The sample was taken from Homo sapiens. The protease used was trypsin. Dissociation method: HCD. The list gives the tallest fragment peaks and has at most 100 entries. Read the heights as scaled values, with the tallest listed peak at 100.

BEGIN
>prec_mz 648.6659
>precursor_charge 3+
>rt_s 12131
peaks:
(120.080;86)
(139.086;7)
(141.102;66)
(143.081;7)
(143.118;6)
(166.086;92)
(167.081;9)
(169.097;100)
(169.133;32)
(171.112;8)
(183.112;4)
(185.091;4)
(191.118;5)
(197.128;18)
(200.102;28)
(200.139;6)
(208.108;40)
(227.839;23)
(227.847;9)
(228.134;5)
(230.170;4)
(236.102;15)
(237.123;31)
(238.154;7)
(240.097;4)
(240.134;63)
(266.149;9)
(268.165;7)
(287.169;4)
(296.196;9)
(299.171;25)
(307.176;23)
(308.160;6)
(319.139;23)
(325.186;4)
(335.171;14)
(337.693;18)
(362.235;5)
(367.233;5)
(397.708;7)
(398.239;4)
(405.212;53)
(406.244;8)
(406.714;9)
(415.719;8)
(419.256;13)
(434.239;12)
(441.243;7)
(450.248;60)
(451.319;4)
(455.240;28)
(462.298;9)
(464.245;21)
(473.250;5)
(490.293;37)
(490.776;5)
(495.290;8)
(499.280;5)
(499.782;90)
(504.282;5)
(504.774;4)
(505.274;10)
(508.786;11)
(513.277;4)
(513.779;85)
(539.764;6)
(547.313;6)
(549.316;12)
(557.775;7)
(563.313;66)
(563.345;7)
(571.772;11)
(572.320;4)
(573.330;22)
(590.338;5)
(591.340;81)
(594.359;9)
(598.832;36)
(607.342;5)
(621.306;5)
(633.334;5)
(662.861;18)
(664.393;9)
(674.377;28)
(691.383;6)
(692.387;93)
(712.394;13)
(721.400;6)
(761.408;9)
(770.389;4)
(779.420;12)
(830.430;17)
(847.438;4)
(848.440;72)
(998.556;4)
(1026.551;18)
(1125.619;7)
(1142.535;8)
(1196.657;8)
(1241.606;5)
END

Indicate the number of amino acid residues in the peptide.
Number of residues: 17.

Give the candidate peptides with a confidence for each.
[TMTpro]-GGATTSS[Phospho]PVVAQVPAAF
How sure: 99%

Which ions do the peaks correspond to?
692.387 → b5
166.086 → y1
120.080 → immonium F
591.340 → b4
848.440 → b7-H3PO4
240.134 → int(PAA)
405.212 → y4
490.293 → b3
237.123 → y2
674.377 → b5-H2O
299.171 → int(VAQ)
573.330 → b4-H2O
419.256 → b2
779.420 → b6
462.298 → a3
296.196 → int(PVV)
594.359 → int(PVVAQV)
664.393 → a5
761.408 → b6-H2O
1142.535 → b9
495.290 → int(PVVAQ)
563.345 → a4
268.165 → int(VPA)
308.160 → y3
1241.606 → b10
367.233 → int(PVVA)
362.235 → b1
504.282 → y5
398.239 → int(VVAQ)
325.186 → int(QVP)
998.556 → y10